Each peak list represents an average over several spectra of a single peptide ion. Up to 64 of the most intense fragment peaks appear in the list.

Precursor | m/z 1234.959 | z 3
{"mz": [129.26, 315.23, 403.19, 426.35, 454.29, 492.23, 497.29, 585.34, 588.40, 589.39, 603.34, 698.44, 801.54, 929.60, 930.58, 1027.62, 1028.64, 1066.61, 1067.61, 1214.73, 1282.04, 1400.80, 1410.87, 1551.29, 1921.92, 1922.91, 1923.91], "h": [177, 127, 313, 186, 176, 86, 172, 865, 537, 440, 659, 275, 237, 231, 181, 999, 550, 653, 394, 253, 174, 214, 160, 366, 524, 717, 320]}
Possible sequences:
- TDDASLIPAEQYLVQHPGPASISVSVPNLDEGNLR | low
Peak assignments: 588.40 (y5); 930.58 (y8); 1027.62 (y9); 1921.92 (y19); 1282.04 (y24^2); 1551.29 (y29^2); 403.19 (b4); 603.34 (b6); 315.23 (b3-17); 585.34 (b6-18); 698.44 (b7-18); 1400.80 (b13-17); 1028.64 (y9 iso1); 1922.91 (y19 iso1)

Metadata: The sample was taken from Zea mays. MS2 fragmentation method: HCD. The fragment scans are low resolution (about ±0.5 m/z).